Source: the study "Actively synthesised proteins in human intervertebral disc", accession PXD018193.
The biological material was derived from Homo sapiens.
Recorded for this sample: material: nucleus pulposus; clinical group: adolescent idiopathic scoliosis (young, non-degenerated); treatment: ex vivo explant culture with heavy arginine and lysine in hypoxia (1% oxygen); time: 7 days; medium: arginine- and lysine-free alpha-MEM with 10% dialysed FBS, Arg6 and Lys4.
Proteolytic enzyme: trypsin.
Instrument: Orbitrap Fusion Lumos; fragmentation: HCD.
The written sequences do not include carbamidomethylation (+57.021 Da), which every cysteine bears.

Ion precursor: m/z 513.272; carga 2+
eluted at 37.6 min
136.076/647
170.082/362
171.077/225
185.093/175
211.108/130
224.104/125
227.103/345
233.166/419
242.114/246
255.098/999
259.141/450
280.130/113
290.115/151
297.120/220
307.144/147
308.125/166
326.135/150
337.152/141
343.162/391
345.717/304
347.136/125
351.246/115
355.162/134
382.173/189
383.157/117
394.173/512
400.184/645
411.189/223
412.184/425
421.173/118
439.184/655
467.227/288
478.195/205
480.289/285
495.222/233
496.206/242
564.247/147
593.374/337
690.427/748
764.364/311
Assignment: GDYPLEAVR[+6.0201]
Estimated confidence: high, 99%
Other contenders: none
Chemical formula: C39[13C]6H70N12O15; Calculated monoisotopic mass: 1024.5285 Da; Explained intensity: 22%; Protein match: Pyruvate kinase PKM (PKM, P14618); Position in protein: 368-376; Neutral mass: 1024.529 Da; Stretches of unproven order: G1-Y3, A7-R9
Peaks accounted for: y(3)+ (351.246), y(4)+ (480.289), y(5)+ (593.374), y(6)+ (690.427), y(6)++ (345.717), a(3)+ (308.125), immonium Y (136.076)